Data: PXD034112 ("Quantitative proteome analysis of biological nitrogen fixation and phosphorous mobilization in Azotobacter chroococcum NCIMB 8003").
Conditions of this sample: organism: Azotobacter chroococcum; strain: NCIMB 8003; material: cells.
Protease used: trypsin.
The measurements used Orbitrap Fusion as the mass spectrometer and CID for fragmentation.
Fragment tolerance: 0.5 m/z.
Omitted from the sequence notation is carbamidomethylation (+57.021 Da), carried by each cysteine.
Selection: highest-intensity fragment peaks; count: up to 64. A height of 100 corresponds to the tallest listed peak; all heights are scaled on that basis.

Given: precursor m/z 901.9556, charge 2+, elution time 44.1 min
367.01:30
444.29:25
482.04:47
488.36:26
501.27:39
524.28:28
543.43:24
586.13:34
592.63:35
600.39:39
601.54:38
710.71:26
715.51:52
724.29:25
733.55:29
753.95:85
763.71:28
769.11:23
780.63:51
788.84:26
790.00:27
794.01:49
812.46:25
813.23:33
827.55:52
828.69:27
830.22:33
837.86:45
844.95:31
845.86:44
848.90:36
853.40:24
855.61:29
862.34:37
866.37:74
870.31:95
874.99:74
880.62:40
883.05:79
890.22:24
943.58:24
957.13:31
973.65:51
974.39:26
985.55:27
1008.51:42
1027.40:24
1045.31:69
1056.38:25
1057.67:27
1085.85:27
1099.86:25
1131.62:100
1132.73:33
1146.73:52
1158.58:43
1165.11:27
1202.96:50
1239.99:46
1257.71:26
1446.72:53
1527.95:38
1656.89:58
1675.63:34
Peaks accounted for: {"y9": 973.65, "y11 +SA": 1131.62, "y12 +A": 1202.96, "y14 +DE": 1446.72, "y14^2": 724.29, "y15^2 +L": 780.63, "b12": 1158.58, "b13 +V": 1257.71, "b16 +KAA": 1527.95, "b17 +E": 1656.89, "b9-H2O": 812.46, "a5": 444.29, "y11+i": 1132.73}
Best candidate: AGDLDEASAQEAVKAAEK 0.99
Elemental formula: C74H123N21O31
Error: +15.1 ppm
Observed mass: 1801.897 Da
Stretches of unproven order: A1-D3, D5-E6, S8-A9, Q10-A12, K14-A16